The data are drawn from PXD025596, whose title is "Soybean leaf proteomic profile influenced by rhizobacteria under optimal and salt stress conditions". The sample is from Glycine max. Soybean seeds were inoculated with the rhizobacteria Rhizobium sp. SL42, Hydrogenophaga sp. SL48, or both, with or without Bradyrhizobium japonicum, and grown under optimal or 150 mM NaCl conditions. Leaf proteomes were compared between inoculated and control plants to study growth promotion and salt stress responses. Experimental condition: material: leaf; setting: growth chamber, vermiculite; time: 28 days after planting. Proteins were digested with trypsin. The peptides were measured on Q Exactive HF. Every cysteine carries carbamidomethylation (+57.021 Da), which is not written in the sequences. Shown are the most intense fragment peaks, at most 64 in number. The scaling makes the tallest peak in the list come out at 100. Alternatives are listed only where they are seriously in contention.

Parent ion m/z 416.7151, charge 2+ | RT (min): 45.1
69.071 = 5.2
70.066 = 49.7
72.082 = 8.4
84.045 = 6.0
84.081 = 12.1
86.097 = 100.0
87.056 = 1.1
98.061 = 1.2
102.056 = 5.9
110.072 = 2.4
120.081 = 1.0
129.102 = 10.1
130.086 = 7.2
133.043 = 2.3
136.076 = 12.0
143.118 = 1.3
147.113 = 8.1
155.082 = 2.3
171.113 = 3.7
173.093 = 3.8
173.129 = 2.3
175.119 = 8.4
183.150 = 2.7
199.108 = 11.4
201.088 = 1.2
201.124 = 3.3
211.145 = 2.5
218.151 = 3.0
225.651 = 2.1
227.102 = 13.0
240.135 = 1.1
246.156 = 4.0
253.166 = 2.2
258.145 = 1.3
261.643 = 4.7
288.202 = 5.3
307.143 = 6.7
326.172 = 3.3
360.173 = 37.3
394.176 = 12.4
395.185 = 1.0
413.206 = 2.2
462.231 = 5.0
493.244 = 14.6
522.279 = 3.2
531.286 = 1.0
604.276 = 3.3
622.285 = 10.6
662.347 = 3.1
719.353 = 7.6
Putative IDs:
  LPESMQK (very low, 20%)
  LPDSICK (very low, 20%)
  IPDSLCK (very low, 20%)
Neutral mass: 831.416 Da
Fragment annotation under the best match:
86.10 → imm. L/I
70.07 → imm. P
360.17 → y6++
493.24 → y4+
227.10 → int PE
84.08 → imm. K-NH3
199.11 → int PE-CO
622.29 → y5+
129.10 → y1-H2O+
147.11 → y1+
130.09 → y1-NH3+
84.05 → imm. E-H2O
102.06 → imm. E
604.28 → y5-H2O+
183.15 → a2+
211.15 → b2+
258.15 → y2-NH3+